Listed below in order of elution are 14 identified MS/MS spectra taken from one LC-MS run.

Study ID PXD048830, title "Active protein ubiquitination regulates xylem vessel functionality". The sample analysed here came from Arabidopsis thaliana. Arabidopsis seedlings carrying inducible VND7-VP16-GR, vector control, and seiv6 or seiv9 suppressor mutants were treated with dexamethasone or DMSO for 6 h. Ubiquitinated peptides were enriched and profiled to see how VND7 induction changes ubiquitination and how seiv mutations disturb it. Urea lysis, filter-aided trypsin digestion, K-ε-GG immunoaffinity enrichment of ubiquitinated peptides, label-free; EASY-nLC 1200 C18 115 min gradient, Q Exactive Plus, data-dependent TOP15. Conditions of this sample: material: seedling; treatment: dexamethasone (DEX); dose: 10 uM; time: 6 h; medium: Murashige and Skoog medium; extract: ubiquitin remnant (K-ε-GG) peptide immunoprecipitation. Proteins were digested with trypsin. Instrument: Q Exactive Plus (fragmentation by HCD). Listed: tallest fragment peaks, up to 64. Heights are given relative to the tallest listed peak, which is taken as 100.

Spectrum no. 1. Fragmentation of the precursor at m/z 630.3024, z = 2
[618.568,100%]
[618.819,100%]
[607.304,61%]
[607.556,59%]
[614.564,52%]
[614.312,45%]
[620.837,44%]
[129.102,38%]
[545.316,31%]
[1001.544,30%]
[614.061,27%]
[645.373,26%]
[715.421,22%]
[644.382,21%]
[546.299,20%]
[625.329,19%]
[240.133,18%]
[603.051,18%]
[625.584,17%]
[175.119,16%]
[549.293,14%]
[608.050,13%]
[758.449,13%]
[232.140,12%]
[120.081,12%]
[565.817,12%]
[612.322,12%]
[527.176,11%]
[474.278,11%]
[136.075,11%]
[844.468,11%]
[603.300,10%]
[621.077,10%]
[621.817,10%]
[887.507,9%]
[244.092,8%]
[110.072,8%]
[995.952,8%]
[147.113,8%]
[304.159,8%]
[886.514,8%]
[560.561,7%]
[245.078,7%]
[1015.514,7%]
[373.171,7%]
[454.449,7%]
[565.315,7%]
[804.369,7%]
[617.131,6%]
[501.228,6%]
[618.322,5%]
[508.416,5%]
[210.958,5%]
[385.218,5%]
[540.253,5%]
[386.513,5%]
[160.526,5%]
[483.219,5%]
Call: EDGNEAVAK(gg)GR - highly likely, 90%
Labelled peaks: 175.119 [y1], 232.140 [y2], 245.078 [b2], 474.278 [y3], 527.176 [b5-H2O], 545.316 [y4], 644.382 [y5], 715.421 [y6], 844.468 [y7]

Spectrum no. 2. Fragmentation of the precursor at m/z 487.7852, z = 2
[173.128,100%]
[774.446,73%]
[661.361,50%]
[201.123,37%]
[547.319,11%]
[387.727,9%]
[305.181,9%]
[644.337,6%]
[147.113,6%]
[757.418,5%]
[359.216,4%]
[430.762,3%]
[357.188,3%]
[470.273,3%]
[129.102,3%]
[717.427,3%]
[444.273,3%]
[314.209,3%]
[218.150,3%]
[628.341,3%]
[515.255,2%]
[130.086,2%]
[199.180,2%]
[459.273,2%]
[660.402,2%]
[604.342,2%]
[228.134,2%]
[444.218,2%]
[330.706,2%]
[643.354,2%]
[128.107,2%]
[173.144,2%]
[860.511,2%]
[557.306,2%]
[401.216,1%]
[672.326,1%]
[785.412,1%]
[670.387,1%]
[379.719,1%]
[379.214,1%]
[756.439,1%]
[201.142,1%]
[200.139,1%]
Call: SLINK(gg)SAK - almost certain, 99%
Labelled peaks: 129.102 [y1-H2O], 130.086 [y1-NH3], 147.113 [y1], 173.128 [a2], 200.139 [y2-H2O], 201.123 [b2], 218.150 [y2], 228.134 [internal-IN], 305.181 [y3], 314.209 [b3], 357.188 [internal-NK(gg)], 379.214 [b6 2+], 387.727 [y6 2+], 401.216 [internal-K(gg)SA], 444.218 [internal-NK(gg)S], 444.273 [y7 2+], 470.273 [internal-INK(gg)], 515.255 [internal-NK(gg)SA], 547.319 [y4], 557.306 [internal-INK(gg)S], 643.354 [y5-H2O], 644.337 [y5-NH3], 661.361 [y5], 670.387 [b5], 756.439 [y6-H2O], 757.418 [b6], 774.446 [y6]

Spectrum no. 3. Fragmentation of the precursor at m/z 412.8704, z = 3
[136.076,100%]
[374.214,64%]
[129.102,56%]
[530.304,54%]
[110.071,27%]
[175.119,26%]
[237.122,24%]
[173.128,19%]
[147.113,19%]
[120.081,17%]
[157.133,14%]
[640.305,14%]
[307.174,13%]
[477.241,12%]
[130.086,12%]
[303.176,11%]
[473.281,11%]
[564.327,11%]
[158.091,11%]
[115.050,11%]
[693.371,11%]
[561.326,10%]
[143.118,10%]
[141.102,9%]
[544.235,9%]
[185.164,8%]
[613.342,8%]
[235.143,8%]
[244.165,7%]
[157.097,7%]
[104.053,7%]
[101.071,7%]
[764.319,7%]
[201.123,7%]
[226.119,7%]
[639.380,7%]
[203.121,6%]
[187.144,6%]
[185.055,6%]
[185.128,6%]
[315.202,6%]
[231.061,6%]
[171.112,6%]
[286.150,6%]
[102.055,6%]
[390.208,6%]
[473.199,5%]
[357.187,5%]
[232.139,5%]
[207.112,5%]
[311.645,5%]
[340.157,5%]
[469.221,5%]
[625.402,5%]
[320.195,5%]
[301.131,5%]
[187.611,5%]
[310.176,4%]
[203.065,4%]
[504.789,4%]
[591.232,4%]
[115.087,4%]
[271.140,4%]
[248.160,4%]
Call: DDK(gg)AYGVAQR - almost certain, 99%
Labelled peaks: 101.071 [Q immonium], 129.102 [internal-GV-CO], 136.076 [Y immonium], 143.118 [internal-VA-CO], 157.097 [internal-GV], 158.091 [y1-NH3], 171.112 [internal-VA], 175.119 [y1], 187.611 [y3 2+], 203.065 [a2], 231.061 [b2], 286.150 [y2-NH3], 303.176 [y2], 357.187 [y3-NH3], 374.214 [y3], 473.199 [b3], 473.281 [y4], 530.304 [y5], 544.235 [b4], 693.371 [y6], 764.319 [b6]

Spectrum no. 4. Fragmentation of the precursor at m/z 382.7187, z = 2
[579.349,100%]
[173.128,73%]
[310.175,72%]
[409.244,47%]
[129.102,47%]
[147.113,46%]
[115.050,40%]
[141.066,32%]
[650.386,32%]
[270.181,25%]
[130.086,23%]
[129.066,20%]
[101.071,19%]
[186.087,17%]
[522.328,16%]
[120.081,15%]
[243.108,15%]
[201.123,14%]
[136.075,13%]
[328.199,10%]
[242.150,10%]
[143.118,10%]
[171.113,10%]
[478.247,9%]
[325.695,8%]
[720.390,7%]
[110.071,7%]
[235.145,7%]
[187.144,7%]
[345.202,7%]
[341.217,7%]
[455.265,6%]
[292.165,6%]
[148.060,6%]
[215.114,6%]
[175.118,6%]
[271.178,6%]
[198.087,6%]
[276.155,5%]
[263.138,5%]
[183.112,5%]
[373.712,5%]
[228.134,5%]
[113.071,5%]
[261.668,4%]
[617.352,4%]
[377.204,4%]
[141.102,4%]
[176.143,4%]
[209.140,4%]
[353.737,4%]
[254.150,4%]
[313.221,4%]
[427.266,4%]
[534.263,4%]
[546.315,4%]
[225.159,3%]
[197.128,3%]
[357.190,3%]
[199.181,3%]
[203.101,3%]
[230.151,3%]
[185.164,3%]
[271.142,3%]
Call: GGAGIVYK - almost certain, 99%
Labelled peaks: 101.071 [internal-GA-CO], 115.050 [b2], 129.066 [internal-GA], 129.102 [y1-H2O], 130.086 [y1-NH3], 136.075 [Y immonium], 143.118 [internal-GI-CO], 147.113 [y1], 171.113 [internal-GI], 186.087 [b3], 215.114 [a4], 235.145 [internal-VY-CO], 242.150 [internal-AGI], 243.108 [b4], 261.668 [y4 2+], 263.138 [internal-VY], 270.181 [internal-GIV], 292.165 [y2-H2O], 310.175 [y2], 325.695 [y6 2+], 341.217 [internal-AGIV], 373.712 [p-H2O 2+], 409.244 [y3], 427.266 [a6], 455.265 [b6], 522.328 [y4], 579.349 [y5], 650.386 [y6]

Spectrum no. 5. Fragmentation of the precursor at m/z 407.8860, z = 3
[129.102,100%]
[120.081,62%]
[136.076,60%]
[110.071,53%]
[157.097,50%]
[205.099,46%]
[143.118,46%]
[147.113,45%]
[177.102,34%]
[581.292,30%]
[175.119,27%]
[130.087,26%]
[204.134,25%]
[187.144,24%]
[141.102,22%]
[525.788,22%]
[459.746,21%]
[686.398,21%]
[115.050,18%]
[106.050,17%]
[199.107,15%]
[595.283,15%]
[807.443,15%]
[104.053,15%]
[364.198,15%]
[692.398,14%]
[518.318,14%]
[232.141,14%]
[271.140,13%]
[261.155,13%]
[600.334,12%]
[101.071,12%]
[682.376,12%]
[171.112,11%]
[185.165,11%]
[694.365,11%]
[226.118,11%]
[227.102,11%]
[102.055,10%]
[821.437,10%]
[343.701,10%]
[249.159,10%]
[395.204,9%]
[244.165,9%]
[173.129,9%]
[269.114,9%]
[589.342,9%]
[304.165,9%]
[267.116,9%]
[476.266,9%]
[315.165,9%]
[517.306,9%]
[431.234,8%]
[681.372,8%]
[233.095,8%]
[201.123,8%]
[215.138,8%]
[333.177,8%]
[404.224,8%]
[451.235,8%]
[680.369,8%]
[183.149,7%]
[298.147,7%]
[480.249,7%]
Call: GFVPETTTK(gg)K - highly likely, 95%
Labelled peaks: 102.055 [E immonium], 120.081 [F immonium], 129.102 [y1-H2O], 130.087 [y1-NH3], 147.113 [y1], 177.102 [a2], 205.099 [b2], 304.165 [b3], 451.235 [y7-NH3 2+], 459.746 [y7 2+], 692.398 [y5], 821.437 [y6]

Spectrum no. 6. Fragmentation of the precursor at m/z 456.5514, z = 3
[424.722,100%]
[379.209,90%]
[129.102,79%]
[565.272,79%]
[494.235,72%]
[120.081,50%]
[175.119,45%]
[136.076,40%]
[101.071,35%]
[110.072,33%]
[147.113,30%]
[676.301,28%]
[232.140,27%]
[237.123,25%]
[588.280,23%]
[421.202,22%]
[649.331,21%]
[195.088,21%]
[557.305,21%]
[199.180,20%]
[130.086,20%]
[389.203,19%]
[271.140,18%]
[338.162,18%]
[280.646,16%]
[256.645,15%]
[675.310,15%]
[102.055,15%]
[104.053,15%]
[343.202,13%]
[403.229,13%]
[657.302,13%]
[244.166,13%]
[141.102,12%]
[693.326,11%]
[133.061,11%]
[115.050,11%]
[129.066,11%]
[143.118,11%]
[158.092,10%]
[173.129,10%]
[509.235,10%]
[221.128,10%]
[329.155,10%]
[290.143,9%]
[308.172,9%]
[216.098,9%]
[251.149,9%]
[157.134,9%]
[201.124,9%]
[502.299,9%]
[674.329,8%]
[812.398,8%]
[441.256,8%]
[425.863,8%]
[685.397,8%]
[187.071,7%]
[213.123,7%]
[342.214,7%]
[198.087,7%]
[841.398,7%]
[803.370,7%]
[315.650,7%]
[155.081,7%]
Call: VK(gg)DMSQADFGR - almost certain, 99%
Labelled peaks: 101.071 [Q immonium], 104.053 [M immonium], 120.081 [F immonium], 158.092 [y1-NH3], 175.119 [y1], 232.140 [y2], 329.155 [b5-H2O 2+], 338.162 [b5 2+], 342.214 [b2], 379.209 [y3], 494.235 [y4], 565.272 [y5], 588.280 [b4], 657.302 [b5-H2O], 675.310 [b5], 676.301 [y6-NH3], 693.326 [y6], 803.370 [b6]

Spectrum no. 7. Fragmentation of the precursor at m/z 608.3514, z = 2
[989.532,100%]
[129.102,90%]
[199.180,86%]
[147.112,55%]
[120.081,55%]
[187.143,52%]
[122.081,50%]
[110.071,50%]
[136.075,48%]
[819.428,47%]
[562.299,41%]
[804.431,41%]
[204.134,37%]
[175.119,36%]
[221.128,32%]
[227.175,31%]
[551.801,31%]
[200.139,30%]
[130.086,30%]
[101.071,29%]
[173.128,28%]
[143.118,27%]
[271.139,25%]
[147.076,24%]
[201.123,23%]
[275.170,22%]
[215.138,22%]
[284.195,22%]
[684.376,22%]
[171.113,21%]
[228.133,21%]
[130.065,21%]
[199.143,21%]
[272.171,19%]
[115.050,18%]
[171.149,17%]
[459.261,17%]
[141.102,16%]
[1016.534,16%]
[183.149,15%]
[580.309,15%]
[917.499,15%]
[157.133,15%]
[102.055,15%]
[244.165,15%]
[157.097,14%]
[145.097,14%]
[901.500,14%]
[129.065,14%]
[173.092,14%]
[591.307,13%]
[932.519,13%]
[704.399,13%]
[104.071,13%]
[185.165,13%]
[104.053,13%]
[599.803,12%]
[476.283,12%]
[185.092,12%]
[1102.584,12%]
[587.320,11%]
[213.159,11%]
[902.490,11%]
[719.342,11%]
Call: IIGIDIDSK(gg)K - almost certain, 99%
Labelled peaks: 129.102 [y1-H2O], 130.086 [y1-NH3], 147.112 [y1], 199.180 [a2], 227.175 [b2], 284.195 [b3], 459.261 [y3-NH3], 476.283 [y3], 551.801 [y9 2+], 591.307 [y4], 704.399 [y5], 819.428 [y6], 932.519 [y7], 989.532 [y8]

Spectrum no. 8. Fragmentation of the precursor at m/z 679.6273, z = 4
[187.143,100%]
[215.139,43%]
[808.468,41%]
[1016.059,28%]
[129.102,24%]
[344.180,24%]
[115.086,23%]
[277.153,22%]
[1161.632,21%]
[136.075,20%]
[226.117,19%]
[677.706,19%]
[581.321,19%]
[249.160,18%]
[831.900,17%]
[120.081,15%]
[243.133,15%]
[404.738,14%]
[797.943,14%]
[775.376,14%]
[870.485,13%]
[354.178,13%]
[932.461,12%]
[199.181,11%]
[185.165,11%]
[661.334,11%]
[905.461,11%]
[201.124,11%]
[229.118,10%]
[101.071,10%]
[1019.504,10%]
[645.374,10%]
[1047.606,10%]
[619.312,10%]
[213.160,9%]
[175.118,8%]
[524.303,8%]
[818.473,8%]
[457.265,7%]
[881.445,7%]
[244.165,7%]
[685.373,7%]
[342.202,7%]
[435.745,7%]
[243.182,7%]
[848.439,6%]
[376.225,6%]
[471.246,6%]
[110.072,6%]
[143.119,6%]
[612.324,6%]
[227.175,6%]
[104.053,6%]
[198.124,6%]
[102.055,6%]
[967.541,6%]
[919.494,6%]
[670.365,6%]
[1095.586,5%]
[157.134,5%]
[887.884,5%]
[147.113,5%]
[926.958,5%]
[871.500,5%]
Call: TIEIVEPPKPPQPQPQQPPQK(gg)PK - highly likely, 90%
Labelled peaks: 101.071 [Q immonium], 102.055 [E immonium], 129.102 [y1-H2O], 147.113 [y1], 185.165 [internal-IV-CO], 187.143 [a2], 198.124 [internal-PQ-CO], 201.124 [internal-VE-CO], 213.160 [internal-IV], 215.139 [b2], 226.117 [internal-PQ], 229.118 [internal-VE], 243.133 [internal-IE], 244.165 [y2], 342.202 [internal-EIV], 344.180 [b3], 354.178 [internal-QPQ], 404.738 [y6 2+], 457.265 [b4], 471.246 [internal-EIVE], 581.321 [y9 2+], 645.374 [internal-PPKPPQ], 677.706 [y17 3+], 685.373 [b6], 808.468 [y6], 919.494 [y7-NH3], 967.541 [y16 2+], 1016.059 [y17 2+], 1161.632 [y9]

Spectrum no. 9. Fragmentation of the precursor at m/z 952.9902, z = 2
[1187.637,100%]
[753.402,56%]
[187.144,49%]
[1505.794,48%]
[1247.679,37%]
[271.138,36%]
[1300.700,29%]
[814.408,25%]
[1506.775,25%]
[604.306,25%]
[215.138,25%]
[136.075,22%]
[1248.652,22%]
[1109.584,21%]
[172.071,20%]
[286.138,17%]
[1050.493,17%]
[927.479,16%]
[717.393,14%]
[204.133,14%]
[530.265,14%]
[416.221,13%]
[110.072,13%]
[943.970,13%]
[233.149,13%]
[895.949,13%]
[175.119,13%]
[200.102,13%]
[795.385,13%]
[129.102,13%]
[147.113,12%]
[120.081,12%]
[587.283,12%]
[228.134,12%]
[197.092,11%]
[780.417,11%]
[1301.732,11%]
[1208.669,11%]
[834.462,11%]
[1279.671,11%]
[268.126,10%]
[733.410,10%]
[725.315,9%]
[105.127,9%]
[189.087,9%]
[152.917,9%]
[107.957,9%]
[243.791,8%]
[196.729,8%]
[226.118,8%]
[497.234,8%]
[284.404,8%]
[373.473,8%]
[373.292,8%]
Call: GNVEPEAVFQTVSK(gg)TGK - almost certain, 98%
Labelled peaks: 120.081 [F immonium], 129.102 [y1-H2O], 147.113 [y1], 172.071 [b2], 204.133 [y2], 271.138 [b3], 497.234 [b5], 733.410 [y6], 753.402 [y13 2+], 834.462 [y7], 943.970 [p-H2O 2+], 1109.584 [y9], 1208.669 [y10], 1505.794 [y13]

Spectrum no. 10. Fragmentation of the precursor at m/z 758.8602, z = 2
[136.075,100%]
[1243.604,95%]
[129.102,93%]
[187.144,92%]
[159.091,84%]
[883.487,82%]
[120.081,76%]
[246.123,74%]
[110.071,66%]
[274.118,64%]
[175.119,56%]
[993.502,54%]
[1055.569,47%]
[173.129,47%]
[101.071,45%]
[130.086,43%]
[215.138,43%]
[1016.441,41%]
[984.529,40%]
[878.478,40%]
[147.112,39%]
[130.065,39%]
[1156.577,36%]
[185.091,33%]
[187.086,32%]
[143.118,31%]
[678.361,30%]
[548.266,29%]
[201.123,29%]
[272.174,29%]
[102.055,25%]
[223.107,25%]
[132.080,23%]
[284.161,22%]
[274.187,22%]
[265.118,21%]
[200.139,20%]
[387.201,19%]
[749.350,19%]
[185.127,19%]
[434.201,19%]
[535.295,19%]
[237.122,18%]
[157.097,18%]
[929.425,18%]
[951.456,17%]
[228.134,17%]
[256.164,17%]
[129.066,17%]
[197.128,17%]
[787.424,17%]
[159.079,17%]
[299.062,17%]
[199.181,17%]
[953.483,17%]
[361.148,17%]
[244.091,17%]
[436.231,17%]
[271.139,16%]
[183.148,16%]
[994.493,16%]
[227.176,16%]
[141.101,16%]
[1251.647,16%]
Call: SWSYDSLK(gg)NFR - almost certain, 99%
Labelled peaks: 120.081 [F immonium], 136.075 [Y immonium], 159.091 [W immonium], 175.119 [y1], 246.123 [a2], 274.118 [b2], 361.148 [b3], 436.231 [y3], 678.361 [y4], 878.478 [y6], 993.502 [y7], 1156.577 [y8], 1243.604 [y9]

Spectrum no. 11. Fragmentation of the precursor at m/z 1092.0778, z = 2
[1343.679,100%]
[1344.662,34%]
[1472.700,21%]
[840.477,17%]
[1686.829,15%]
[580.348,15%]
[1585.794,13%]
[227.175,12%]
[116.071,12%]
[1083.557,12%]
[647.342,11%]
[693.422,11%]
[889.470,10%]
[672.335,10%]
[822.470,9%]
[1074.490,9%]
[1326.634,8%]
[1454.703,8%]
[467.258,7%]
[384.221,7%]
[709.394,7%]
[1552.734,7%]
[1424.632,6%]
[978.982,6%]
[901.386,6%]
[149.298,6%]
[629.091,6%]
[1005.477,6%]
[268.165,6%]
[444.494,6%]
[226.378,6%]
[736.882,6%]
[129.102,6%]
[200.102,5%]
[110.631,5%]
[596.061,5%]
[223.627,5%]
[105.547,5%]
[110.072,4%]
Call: ILAQATLEPELDLEGSNK(gg)K - highly likely, 90%
Labelled peaks: 129.102 [y1-H2O], 200.102 [internal-AQ], 227.175 [b2], 384.221 [internal-LAQA], 580.348 [b6-H2O], 647.342 [y5], 672.335 [y11 2+], 693.422 [b7-H2O], 822.470 [b8-H2O], 840.477 [b8], 889.470 [y7], 978.982 [y17 2+], 1083.557 [p-NH3 2+], 1326.634 [y11-NH3], 1343.679 [y11], 1454.703 [y12-H2O], 1472.700 [y12], 1585.794 [y13], 1686.829 [y14]

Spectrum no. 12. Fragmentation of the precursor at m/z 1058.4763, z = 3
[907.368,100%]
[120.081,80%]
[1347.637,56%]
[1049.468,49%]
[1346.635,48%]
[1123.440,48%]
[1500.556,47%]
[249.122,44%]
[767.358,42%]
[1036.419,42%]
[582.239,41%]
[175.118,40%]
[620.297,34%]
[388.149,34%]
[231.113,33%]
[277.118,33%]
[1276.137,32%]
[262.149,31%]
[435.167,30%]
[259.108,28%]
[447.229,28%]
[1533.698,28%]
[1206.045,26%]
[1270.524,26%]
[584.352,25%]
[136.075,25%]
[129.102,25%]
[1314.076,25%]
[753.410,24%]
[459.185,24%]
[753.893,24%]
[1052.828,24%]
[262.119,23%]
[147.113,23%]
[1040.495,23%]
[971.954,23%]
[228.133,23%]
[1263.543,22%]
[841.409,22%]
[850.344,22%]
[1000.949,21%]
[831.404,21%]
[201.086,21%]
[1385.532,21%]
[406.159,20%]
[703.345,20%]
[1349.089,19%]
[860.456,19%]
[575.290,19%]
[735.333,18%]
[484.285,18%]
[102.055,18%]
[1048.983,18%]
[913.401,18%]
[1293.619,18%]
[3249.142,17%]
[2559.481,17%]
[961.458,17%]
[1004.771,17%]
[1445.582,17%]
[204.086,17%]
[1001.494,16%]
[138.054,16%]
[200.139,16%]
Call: EFEAATNSLK(gg)QLNLDDFSEGDDSAESAR - almost certain, 99%
Labelled peaks: 102.055 [a1], 120.081 [F immonium], 175.118 [y1], 249.122 [a2], 259.108 [b2-H2O], 277.118 [b2], 388.149 [b3-H2O], 406.159 [b3], 459.185 [b4-H2O], 484.285 [internal-LK(gg)Q], 620.297 [y6], 735.333 [y7], 850.344 [b8], 907.368 [y9], 1036.419 [y10], 1123.440 [y11], 1206.045 [y21 2+], 1270.524 [y12], 1349.089 [y24 2+], 1385.532 [y13], 1500.556 [y14]

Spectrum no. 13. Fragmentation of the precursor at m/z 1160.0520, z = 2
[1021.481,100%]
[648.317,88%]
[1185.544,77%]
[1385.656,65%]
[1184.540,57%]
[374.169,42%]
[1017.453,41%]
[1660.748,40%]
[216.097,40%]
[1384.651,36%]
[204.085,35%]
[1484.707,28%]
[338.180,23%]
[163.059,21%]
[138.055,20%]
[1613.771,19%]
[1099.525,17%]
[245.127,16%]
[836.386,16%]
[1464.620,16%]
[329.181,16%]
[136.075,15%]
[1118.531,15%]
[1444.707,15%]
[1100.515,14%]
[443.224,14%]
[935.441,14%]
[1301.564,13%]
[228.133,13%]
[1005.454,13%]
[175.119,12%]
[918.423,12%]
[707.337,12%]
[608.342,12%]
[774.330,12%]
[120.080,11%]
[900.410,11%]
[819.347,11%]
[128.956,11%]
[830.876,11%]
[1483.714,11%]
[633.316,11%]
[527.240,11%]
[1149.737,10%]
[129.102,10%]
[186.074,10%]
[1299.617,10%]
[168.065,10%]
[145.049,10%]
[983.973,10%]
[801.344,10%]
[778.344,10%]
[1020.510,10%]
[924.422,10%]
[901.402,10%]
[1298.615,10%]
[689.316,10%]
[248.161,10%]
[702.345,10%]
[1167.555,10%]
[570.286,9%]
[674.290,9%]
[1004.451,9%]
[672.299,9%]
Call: TNLNTYEVSIYPFEPSTDTK - almost certain, 99%
Labelled peaks: 120.080 [F immonium], 129.102 [y1-H2O], 136.075 [Y immonium], 216.097 [b2], 228.133 [internal-NL], 245.127 [internal-PF], 248.161 [y2], 329.181 [b3], 374.169 [internal-PFE], 443.224 [b4], 527.240 [b5-NH3], 648.317 [y6], 689.316 [b6-H2O], 707.337 [b6], 819.347 [b7-NH3], 836.386 [b7], 918.423 [b8-NH3], 924.422 [y8], 935.441 [b8], 1004.451 [b9-H2O], 1005.454 [b9-NH3], 1021.481 [y9], 1100.515 [y19-H2O 2+], 1118.531 [b10-NH3], 1184.540 [y10], 1185.544 [y10 iso1], 1298.615 [b11], 1299.617 [b11 iso1], 1384.651 [y12], 1483.714 [y13]

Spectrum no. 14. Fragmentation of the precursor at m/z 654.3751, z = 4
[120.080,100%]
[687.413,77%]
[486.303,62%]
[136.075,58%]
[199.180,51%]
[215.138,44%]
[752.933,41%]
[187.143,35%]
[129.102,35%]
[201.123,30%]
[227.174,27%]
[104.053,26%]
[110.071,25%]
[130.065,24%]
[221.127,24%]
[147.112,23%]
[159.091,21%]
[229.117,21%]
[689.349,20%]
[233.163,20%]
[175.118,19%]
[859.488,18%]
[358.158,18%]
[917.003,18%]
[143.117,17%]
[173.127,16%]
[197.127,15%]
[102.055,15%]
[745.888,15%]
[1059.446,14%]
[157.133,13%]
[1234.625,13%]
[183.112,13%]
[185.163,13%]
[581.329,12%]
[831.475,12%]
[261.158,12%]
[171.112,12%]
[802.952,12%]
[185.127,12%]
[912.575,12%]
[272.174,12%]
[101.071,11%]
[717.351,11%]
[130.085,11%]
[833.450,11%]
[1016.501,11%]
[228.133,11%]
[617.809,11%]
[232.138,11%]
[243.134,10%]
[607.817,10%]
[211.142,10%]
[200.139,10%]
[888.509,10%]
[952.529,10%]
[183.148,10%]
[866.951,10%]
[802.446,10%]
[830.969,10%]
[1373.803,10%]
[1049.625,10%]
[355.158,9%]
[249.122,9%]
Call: LLGDVTIANGGVMPNIHSLLLPK(gg)K - highly likely, 90%
Labelled peaks: 104.053 [M immonium], 110.071 [H immonium], 129.102 [y1-H2O], 130.085 [y1-NH3], 147.112 [y1], 199.180 [a2], 227.174 [b2], 486.303 [y3], 581.329 [b6-H2O], 687.413 [y11 2+], 752.933 [y12 2+], 830.969 [y14 2+], 831.475 [y14 2+ iso1], 859.488 [y15 2+], 912.575 [y7], 1049.625 [y8], 1373.803 [y11]